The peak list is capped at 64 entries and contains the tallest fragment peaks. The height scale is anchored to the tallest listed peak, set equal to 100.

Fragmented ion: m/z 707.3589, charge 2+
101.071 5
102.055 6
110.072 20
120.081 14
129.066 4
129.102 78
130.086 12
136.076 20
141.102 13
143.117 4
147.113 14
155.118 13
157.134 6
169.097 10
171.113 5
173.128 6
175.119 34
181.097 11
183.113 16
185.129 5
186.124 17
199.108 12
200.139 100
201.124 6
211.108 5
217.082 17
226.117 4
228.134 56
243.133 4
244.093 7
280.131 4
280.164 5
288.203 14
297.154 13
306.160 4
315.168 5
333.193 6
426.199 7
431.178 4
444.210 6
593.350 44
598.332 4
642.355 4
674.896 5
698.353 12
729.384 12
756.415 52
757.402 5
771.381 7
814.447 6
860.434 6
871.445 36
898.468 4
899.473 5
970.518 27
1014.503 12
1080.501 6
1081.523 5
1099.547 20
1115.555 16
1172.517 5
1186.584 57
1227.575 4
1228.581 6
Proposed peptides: {"NLSEVDYPAHLR": "very high, 99%"}
Chemical formula: C62H96N18O20 | Precursor mass error: -1.1 ppm | Matched intensity: 64% | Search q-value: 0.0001 | Source protein: Glycosyl transferase, group 2 family protein (MXAN_7422, Q1CVP5) | Stretches of unproven order: N1-L2, P8-H10
Interpreted peaks: 102.055: immonium E, 110.072: immonium H, 136.076: immonium Y, 141.102: int(PA-CO), 169.097: int(PA), 173.128: int(LS-CO), 175.119: y1, 183.113: int(LS-H2O), 200.139: a2, 201.124: int(LS), 211.108: b2-NH3, 217.082: int(SE), 228.134: b2, 288.203: y2, 297.154: b3-H2O, 315.168: b3, 426.199: b4-H2O, 431.178: int(SEVD), 444.210: b4, 593.350: y5, 698.353: p-H2O++, 756.415: y6, 871.445: y7, 970.518: y8, 1099.547: y9, 1186.584: y10

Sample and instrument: The sample analysed here came from Myxococcus xanthus DK 1622. Sample details: strain: DK1622 derivative. The digestion used trypsin. The measurements were made on Q Exactive.